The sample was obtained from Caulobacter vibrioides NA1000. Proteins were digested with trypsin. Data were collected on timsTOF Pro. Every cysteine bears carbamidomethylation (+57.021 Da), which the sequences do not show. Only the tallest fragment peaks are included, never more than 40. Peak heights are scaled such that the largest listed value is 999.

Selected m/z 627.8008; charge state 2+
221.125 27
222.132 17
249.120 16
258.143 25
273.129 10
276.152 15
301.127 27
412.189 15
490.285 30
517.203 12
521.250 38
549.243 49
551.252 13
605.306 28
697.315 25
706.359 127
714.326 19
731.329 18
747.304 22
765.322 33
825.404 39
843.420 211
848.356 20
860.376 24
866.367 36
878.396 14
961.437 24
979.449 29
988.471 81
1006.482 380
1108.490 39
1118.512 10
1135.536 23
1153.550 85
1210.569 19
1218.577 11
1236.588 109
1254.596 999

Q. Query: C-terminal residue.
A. Lysine (K).

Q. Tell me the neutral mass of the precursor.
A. The expression (m/z − 1.00728) × 2 evaluates to 1253.587 Da.

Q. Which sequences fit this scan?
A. TFYHTDTLEK
P(correct): 0.99

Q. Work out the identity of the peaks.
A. {"276.152": "y2 +EK", "490.285": "y4 +TL", "605.306": "y5 +D", "706.359": "y6 +T", "843.420": "y7 +H", "1006.482": "y8 +Y", "1153.550": "y9 +F", "249.120": "b2 +TF", "412.189": "b3 +Y", "549.243": "b4 +H", "765.322": "b6 +TD", "866.367": "b7 +T", "979.449": "b8 +L", "1108.490": "b9 +E", "258.143": "y2-H2O", "825.404": "y7-H2O", "988.471": "y8-H2O", "1135.536": "y9-H2O", "747.304": "b6-H2O", "848.356": "b7-H2O", "961.437": "b8-H2O", "221.125": "a2", "521.250": "a4", "1254.596": "precursor", "301.127": "internal YH", "517.203": "internal YHTD"}

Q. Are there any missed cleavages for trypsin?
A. It has none.

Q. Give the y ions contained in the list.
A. y2, y4, y5, y6, y7, y8 and y9.

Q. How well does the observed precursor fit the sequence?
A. A theoretical m/z of 627.8037 puts the error at -4.6 ppm.

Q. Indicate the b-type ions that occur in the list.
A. b2, b3, b4, b6, b7, b8 and b9.